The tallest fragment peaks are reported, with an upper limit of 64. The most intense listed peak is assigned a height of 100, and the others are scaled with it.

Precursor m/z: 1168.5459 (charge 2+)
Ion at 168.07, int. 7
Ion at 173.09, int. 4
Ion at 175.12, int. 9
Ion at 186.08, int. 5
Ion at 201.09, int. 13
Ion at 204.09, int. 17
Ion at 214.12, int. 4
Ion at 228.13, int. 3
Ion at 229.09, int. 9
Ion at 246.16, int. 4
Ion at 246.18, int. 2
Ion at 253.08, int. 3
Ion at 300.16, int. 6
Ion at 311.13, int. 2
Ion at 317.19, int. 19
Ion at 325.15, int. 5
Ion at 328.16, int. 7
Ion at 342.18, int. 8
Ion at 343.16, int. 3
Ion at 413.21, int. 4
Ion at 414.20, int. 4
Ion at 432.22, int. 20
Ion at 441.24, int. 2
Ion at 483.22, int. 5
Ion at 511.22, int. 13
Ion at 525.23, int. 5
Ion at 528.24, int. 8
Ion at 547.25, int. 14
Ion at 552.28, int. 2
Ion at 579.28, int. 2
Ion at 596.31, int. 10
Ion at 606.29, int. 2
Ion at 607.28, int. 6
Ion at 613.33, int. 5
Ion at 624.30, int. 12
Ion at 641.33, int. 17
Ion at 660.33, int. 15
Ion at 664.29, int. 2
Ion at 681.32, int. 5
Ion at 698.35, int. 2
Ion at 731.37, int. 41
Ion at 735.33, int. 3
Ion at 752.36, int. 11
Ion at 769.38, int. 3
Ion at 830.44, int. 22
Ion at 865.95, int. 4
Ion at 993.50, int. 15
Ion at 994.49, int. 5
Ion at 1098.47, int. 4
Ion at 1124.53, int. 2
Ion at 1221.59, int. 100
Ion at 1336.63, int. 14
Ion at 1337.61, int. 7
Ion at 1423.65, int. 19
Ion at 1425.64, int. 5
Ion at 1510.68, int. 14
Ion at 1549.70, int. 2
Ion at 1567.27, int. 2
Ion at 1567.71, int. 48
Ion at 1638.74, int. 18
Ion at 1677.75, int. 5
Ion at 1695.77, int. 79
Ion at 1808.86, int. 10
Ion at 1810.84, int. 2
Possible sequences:
1. AEVNNLGAGSSDPMYVALDDAAR - 0.99
Calculated mass: 2335.0750 Da
Bond coverage: 21 of 22
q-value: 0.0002
From protein: Phytoene synthase (FRAAL1429, Q0RQT6)
Location: 75-97
Organism: Frankia alni
Annotation: 173.09 = a(2), 175.12 = y(1), 201.09 = b(2), 214.12 = internal-VN, 228.13 = internal-NL, 229.09 = internal-NN, 246.16 = y(2), 300.16 = b(3), 317.19 = y(3), 325.15 = internal-EVN-H2O, 328.16 = internal-VNN, 342.18 = internal-NNL, 343.16 = internal-EVN, 414.20 = b(4), 432.22 = y(4), 511.22 = b(5)-NH3, 528.24 = b(5), 547.25 = y(5), 613.33 = a(6), 624.30 = b(6)-NH3, 641.33 = b(6), 660.33 = y(6), 681.32 = b(7)-NH3, 698.35 = b(7), 731.37 = y(7), 752.36 = b(8)-NH3, 769.38 = b(8), 830.44 = y(8), 993.50 = y(9), 1098.47 = b(12)-NH3, 1124.53 = y(10), 1221.59 = y(11), 1336.63 = y(12), 1423.65 = y(13), 1510.68 = y(14), 1549.70 = y(15)-H2O, 1567.71 = y(15), 1638.74 = y(16), 1677.75 = y(17)-H2O, 1695.77 = y(17), 1808.86 = y(18)

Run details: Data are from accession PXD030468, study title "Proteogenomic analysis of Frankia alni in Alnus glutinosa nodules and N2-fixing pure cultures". Organism of origin: Frankia alni. Experimental condition: strain: ACN14a. The peptides result from digestion with trypsin. The instrument used was Q Exactive HF.